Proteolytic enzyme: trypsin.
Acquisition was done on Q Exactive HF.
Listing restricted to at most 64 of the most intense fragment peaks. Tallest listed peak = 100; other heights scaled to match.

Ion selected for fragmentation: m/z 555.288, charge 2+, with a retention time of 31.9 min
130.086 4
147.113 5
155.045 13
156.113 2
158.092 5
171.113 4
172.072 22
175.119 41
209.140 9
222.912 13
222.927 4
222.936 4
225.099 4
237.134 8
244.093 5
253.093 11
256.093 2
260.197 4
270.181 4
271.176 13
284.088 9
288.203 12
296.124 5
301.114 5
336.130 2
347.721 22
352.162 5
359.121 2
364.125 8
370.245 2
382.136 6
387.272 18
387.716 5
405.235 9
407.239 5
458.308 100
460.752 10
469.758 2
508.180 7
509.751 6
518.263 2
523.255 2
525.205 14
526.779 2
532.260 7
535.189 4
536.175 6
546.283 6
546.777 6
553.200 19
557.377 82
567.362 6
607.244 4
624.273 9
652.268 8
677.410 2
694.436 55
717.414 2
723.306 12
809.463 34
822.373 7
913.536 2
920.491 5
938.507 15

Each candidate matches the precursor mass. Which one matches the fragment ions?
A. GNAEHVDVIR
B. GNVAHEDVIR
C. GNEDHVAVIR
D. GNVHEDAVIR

Answer: C

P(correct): 99%
Assignments:
| m/z | ion |
|---|---|
| 155.05 | b2-NH3 |
| 158.09 | y1-NH3 |
| 171.11 | int(VA) |
| 172.07 | b2 |
| 175.12 | y1 |
| 209.14 | int(HV-CO) |
| 225.10 | int(DH-CO) |
| 237.13 | int(HV) |
| 244.09 | int(NE) |
| 253.09 | int(DH) |
| 270.18 | int(VAV) |
| 271.18 | y2-NH3 |
| 284.09 | b3-NH3 |
| 288.20 | y2 |
| 301.11 | b3 |
| 347.72 | y6 2+ |
| 352.16 | int(DHV) |
| 359.12 | int(NED) |
| 364.13 | int(EDH-H2O) |
| 370.25 | y3-NH3 |
| 382.14 | int(EDH) |
| 387.27 | y3 |
| 405.24 | y7 2+ |
| 407.24 | int(HVAV) |
| 458.31 | y4 |
| 460.75 | y8-H2O 2+ |
| 469.76 | y8 2+ |
| 518.26 | y9-NH3 2+ |
| 525.21 | a5 |
| 526.78 | y9 2+ |
| 535.19 | b5-H2O |
| 536.18 | b5-NH3 |
| 546.28 | parent-H2O 2+ |
| 546.78 | parent-NH3 2+ |
| 553.20 | b5 |
| 557.38 | y5 |
| 624.27 | a6 |
| 652.27 | b6 |
| 677.41 | y6-NH3 |
| 694.44 | y6 |
| 723.31 | b7 |
| 809.46 | y7 |
| 822.37 | b8 |
| 920.49 | y8-H2O |
| 938.51 | y8 |